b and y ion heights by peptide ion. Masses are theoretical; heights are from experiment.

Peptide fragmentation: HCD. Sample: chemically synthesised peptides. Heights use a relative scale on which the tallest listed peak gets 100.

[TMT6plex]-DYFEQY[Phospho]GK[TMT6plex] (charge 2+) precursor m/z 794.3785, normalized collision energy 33
(345.1971, 100) "b1";
(376.2757, 26) "y1";
(433.2972, 42) "y2";
(508.2605, 65) "b2";
(655.3289, 50) "b3";
(676.3268, 31) "y3";
(784.3715, 59) "b4";
(804.3854, 16) "y4";
(912.4301, 37) "b5";
(933.4280, 12) "y5";
(1080.4965, 38) "y6";
(1155.4597, 14) "b6";
(1212.4812, 8) "b7";
(1243.5598, 45) "y7"

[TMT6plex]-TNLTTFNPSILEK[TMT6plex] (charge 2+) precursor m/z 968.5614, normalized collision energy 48
(331.2179, 58) "b1";
(376.2757, 55) "y1";
(445.2608, 100) "b2";
(505.3183, 23) "y2";
(515.3107, 1) "y7++";
(558.3448, 43) "b3";
(618.4024, 21) "y3";
(659.3926, 36) "b4";
(731.4865, 4) "y4";
(760.4402, 23) "b5";
(818.5185, 3) "y5";
(907.5087, 7) "b6";
(915.5712, 10) "y6";
(1021.5516, 11) "b7";
(1029.6141, 2) "y7";
(1205.6364, 1) "b9"

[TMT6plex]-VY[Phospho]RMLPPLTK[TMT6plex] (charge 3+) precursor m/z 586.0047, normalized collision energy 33
(344.2338, 8) "y4++";
(364.6883, 6) "b3++";
(376.2757, 7) "y1";
(392.7601, 92) "y5++";
(430.2086, 13) "b4++";
(477.3234, 11) "y2";
(486.7506, 100) "b5++";
(535.2770, 23) "b6++";
(583.8033, 3) "b7++";
(590.4075, 5) "y3";
(640.3454, 4) "b8++";
(687.4603, 16) "y4";
(784.5130, 31) "y5";
(859.4099, 1) "b4";
(972.4940, 12) "b5"

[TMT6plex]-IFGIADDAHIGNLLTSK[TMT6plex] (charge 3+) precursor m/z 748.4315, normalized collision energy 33
(343.2543, 11) "b1";
(376.2757, 11) "y1";
(463.3078, 23) "y2";
(490.3227, 5) "b2";
(537.8397, 2) "y8++";
(547.3442, 4) "b3";
(564.3555, 55) "y3";
(585.3113, 100) "b9++";
(606.3691, 12) "y9++";
(641.8533, 34) "b10++";
(660.4282, 13) "b4";
(670.3640, 20) "b11++";
(677.4395, 51) "y4";
(699.4011, 5) "y11++";
(727.3855, 42) "b12++";
(731.4653, 5) "b5";
(783.9275, 36) "b13++";
(790.5236, 15) "y5";
(840.4695, 12) "b14++";
(846.4922, 10) "b6";
(877.4859, 2) "y15++";
(890.9934, 2) "b15++";
(904.5665, 14) "y6";
(951.0201, 5) "y16++";
(961.5880, 85) "y7";
(1032.5563, 61) "b8";
(1074.6720, 22) "y8";
(1169.6152, 5) "b9";
(1211.7310, 1) "y9"

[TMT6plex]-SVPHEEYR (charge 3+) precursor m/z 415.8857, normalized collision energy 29
(175.1190, 13) "y1";
(317.2022, 4) "b1";
(325.6948, 25) "b4++";
(338.1823, 19) "y2";
(367.1668, 13) "y5++";
(415.6932, 7) "y6++";
(416.2707, 100) "b2";
(467.2249, 17) "y3";
(513.3234, 6) "b3";
(596.2675, 73) "y4";
(733.3264, 21) "y5"

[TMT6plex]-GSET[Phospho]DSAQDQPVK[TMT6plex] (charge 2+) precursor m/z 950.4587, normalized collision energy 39
(287.1917, 17) "b1";
(374.2237, 16) "b2";
(376.2757, 86) "y1";
(475.3441, 10) "y2";
(503.2663, 31) "b3";
(572.3969, 100) "y3";
(700.4555, 42) "y4";
(799.3073, 4) "b5";
(815.4824, 10) "y5";
(943.5410, 10) "y6";
(1014.5781, 5) "y7";
(1101.6101, 21) "y8";
(1200.4619, 7) "b9";
(1216.6371, 8) "y9"

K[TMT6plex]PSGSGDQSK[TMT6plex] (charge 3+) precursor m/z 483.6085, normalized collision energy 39
(232.1575, 11) "y2++";
(300.1894, 16) "b4++";
(372.2161, 10) "b6++";
(376.2757, 67) "y1";
(429.7296, 21) "b7++";
(455.3179, 30) "b2";
(463.3078, 100) "y2";
(591.3663, 28) "y3";
(599.3714, 16) "b4";
(706.3933, 9) "y4";
(743.4249, 10) "b6";
(763.4147, 7) "y5";
(858.4518, 10) "b7"